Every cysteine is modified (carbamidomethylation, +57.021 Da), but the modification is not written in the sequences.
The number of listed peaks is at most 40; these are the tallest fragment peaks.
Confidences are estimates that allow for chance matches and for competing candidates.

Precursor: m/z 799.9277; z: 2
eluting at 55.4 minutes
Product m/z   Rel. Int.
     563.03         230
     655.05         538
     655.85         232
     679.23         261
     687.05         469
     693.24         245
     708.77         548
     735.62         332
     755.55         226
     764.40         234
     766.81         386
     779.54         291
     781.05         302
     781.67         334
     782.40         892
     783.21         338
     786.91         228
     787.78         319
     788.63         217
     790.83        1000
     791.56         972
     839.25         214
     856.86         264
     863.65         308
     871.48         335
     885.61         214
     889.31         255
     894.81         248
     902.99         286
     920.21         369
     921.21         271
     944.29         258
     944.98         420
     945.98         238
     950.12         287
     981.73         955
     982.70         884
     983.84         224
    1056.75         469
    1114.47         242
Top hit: QQQETLALQVGDLR [50%]
Neutral mass: 1597.841 Da
Marked peaks: 790.83 is p-H2O^2+; 871.48 is y8

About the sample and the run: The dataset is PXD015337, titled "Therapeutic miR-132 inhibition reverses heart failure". The analysed material came from Rattus norvegicus. Recorded for this sample: material: neonatal rat cardiomyocytes, membrane protein fraction. Digested with trypsin. The instrument in this experiment was Orbitrap Fusion Lumos. Fragment masses are of low resolution, good to about 0.5 m/z.